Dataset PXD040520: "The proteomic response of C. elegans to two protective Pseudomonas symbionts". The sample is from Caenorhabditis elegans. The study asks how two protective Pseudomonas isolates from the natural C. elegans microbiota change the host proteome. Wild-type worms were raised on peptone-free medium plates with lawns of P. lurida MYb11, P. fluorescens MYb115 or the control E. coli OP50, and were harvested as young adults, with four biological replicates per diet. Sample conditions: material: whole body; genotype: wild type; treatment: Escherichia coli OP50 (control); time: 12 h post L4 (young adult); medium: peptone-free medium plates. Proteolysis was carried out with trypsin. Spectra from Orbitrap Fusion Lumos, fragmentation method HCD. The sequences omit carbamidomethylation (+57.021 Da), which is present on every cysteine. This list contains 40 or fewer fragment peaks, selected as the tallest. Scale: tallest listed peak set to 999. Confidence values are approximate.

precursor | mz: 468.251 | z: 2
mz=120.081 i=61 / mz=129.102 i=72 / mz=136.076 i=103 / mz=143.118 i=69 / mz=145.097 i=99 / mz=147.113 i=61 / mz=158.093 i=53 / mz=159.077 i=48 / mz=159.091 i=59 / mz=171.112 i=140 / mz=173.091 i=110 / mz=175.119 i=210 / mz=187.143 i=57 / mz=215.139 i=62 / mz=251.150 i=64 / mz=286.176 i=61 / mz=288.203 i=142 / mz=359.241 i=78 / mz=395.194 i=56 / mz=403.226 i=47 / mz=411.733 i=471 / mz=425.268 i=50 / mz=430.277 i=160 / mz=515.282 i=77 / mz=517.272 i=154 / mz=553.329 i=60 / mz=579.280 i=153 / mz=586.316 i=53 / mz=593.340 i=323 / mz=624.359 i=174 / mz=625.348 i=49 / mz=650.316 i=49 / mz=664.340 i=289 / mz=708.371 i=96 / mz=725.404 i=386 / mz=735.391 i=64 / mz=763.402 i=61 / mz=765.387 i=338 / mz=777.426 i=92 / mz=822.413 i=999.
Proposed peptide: LGGDYAAIR
Probability: 0.99
Modifications: none; Molecular formula: C41H66N12O13; Monoisotopic mass: 934.4872 Da; Matched intensity: 47%; Bond coverage: 8 of 8; Protein: Plasma membrane calcium-transporting ATPase mca-1 (mca-1, G5EFR6); Residues: 563-571; Organism: Caenorhabditis elegans; Measured neutral mass: 934.487 Da; Stretches of unproven order: none
Peak identities:
m/z 136.08: imm(Y)
m/z 143.12: a2
m/z 158.09: y1-17
m/z 171.11: b2
m/z 175.12: y1
m/z 288.20: y2
m/z 359.24: y3
m/z 430.28: y4
m/z 593.34: y5
m/z 708.37: y6
m/z 765.39: y7
m/z 822.41: y8